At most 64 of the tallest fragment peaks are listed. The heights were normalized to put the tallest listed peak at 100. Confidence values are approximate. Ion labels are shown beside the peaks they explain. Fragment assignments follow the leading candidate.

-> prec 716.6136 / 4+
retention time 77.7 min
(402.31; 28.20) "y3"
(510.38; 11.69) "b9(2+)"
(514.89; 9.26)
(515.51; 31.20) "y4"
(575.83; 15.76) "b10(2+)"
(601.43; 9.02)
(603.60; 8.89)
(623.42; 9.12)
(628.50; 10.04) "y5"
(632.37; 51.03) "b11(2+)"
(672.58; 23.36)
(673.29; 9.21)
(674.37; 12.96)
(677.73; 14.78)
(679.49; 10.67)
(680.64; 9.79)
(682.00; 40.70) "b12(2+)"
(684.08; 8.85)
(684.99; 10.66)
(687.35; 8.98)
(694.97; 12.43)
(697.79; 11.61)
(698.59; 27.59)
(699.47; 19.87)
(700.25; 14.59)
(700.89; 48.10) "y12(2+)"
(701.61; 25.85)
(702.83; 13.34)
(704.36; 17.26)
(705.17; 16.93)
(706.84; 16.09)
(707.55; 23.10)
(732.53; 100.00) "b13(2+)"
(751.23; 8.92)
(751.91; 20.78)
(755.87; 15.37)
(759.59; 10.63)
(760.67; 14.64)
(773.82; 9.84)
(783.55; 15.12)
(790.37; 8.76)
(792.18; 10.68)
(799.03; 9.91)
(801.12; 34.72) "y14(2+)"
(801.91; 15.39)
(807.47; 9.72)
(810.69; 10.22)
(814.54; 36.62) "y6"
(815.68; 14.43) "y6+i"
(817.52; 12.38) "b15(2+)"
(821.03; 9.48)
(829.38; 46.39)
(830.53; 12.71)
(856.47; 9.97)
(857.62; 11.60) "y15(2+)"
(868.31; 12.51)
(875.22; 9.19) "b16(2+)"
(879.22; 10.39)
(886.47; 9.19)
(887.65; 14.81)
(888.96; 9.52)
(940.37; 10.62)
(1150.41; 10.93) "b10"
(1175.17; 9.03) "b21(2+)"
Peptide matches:
#1 AM[Oxidation]EEKEVDAMIVTGLDETAWLLNLR (60%)
#2 AMEEKEVDAM[Oxidation]IVTGLDETAWLLNLR (35%)
Too few site-determining ions to place the modification firmly.
Observed mass: 2862.425 Da

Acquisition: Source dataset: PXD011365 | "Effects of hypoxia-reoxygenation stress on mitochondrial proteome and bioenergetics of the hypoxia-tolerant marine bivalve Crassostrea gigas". Source species: Magallana gigas. Proteolysis: trypsin. Dissociation method: CID. Fragments were measured at unit resolution, so match them within 0.5 m/z.